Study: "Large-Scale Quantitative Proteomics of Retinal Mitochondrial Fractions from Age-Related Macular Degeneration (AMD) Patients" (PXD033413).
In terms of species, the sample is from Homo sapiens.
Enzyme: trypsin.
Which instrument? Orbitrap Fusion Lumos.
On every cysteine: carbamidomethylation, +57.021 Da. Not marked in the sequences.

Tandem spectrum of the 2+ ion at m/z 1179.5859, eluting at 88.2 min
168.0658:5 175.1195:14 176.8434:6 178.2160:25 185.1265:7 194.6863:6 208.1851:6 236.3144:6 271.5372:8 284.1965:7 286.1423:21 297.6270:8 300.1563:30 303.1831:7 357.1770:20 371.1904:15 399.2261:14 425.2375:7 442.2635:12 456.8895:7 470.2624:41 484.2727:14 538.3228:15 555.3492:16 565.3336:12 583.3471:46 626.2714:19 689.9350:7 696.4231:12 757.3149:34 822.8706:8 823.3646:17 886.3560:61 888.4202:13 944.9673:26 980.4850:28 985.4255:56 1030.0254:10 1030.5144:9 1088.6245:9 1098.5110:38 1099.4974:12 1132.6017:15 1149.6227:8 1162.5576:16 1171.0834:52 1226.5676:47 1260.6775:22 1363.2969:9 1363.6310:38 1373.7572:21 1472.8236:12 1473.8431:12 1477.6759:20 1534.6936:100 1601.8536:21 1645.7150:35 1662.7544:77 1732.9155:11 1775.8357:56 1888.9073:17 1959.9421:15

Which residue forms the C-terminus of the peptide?
That is arginine (R).

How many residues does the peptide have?
The peptide is 20 residues long.

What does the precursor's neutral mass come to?
Taking the proton mass 1.00728 off the m/z and then multiplying by 2 gives 2357.157 Da.

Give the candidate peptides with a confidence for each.
LGEVALLQGNHQIVEMCYQR
Est. probability: 99%

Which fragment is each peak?
1534.69 -> y12, 1662.75 -> y13, 886.36 -> y6, 985.43 -> y7, 1775.84 -> y14, 1171.08 -> precursor-17^2, 1226.57 -> y9, 583.35 -> b6, 470.26 -> b5, 1363.63 -> y10, 1098.51 -> y8, 1645.72 -> y13-17, 757.31 -> y5, 300.16 -> b3, 980.49 -> y16^2, 944.97 -> y15^2, 1260.68 -> b12, 1373.76 -> b13, 286.14 -> int(GEV), 1601.85 -> b15, 1477.68 -> y11, 357.18 -> int(GEVA), 626.27 -> y4, 1888.91 -> y15, 823.36 -> y13-17^2, 555.35 -> a6, 1132.60 -> b11, 1959.94 -> y16, 175.12 -> y1, 399.23 -> b4, 888.42 -> y14^2, 565.33 -> b6-18, 1472.82 -> b14, 696.42 -> b7, 1732.92 -> b16, 1030.03 -> y17^2, 822.87 -> y13-18^2, 284.20 -> int(VAL), 303.18 -> y2

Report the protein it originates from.
Coatomer subunit alpha (COPA, P53621), residues 677 to 696.

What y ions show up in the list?
y1, y2, y4, y5, y6, y7, y8, y9, y10, y11, y12, y13, y14, y15, y16 and y17.

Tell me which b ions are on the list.
b3, b4, b5, b6, b7, b11, b12, b13, b14, b15 and b16.

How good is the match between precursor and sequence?
Theory gives m/z 1179.5883; the error is then -2.0 ppm.